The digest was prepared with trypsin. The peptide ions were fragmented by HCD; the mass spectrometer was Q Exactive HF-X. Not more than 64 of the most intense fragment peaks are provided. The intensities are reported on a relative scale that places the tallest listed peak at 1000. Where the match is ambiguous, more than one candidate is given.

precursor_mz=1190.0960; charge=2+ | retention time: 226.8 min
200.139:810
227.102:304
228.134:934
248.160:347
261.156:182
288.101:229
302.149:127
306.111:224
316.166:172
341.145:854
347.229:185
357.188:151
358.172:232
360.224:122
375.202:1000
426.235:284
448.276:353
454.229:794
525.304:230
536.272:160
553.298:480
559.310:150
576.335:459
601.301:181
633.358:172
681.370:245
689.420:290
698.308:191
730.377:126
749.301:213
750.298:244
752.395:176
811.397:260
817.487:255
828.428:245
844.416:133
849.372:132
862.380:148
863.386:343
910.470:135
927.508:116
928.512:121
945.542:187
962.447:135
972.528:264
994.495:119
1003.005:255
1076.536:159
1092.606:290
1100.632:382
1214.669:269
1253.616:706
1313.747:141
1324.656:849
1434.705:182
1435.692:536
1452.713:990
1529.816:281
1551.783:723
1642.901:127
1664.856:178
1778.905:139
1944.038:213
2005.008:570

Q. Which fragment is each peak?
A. 375.202: b3+, 1452.713: y12+, 228.134: b2+, 341.145: internal PEN, 1324.656: y11+, 200.139: a2+, 454.229: internal PENL, 1551.783: y13+, 1253.616: y10+, 2005.008: y17+, 1435.692: y12-NH3+, 553.298: internal PENLV, 576.335: y5+, 448.276: y4+, 248.160: y2+, 227.102: internal PE, 689.420: y6+, 1092.606: y9+, 811.397: b7-NH3+, 1003.005: y17++, 828.428: b7+, 358.172: b3-NH3+, 698.308: b6-NH3+, 945.542: y8+, 347.229: y3+, 1434.705: y12-H2O+, 601.301: b5+, 1664.856: y14+, 1076.536: y18++, 357.188: b3-H2O+, 559.310: y5-NH3+, 1778.905: y15+, 910.470: b8-NH3+, 928.512: y8-NH3+, 994.495: y17-NH3++

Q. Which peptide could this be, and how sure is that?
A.
1) NLFPENLVQAC(+58.01)FQQIQTVTK, 90%

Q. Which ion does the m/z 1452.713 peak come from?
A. The peak at m/z 1452.713 comes from y12+, that is, the last 12 residues (QACFQQIQTVTK), charge 1+.

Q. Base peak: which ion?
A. The peak at m/z 375.202 is the ion b3+, which here means the first 3 residues (NLF), charge 1+.